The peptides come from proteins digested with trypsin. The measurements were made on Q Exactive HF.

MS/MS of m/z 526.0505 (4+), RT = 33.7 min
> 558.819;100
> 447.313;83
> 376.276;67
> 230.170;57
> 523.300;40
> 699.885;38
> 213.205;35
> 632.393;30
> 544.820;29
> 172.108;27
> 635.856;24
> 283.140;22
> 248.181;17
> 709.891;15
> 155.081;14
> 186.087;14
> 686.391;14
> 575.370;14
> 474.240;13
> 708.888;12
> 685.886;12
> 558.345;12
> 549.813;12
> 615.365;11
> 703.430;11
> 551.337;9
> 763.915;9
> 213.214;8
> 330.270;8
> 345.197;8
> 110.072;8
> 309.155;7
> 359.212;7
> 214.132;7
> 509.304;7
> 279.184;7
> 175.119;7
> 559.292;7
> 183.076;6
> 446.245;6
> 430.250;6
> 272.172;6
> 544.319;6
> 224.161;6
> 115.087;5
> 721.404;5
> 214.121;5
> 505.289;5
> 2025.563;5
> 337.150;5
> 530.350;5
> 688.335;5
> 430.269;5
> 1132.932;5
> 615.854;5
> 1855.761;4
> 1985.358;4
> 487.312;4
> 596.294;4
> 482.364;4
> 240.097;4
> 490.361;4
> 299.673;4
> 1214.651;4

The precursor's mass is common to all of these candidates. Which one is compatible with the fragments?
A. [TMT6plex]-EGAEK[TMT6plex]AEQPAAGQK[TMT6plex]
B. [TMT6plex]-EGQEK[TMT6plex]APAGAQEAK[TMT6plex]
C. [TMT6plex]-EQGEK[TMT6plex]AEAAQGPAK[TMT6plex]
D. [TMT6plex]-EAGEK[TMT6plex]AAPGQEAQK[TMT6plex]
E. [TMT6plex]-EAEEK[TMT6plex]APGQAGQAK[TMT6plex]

E. The matched b and y ions number 5 for A, 5 for B, 6 for C, 6 for D and 15 for E.

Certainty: 99%
Ion assignments: b6++ (558.82), y2+ (447.31), y1+ (376.28), intact tag (230.17), b5++ (523.30), b9++ (699.89), y4+ (632.39), b8++ (635.86), internal PGQ (283.14), internal PG (155.08), internal GQ (186.09), y3+ (575.37), y3-NH3+ (558.35), b6-H2O++ (549.81), y4-NH3+ (615.37), y5+ (703.43), b11++ (763.92), b1+ (359.21), b3+ (559.29), b2+ (430.25), y2++ (224.16), b4+ (688.34), internal EK[TMT6plex] (487.31)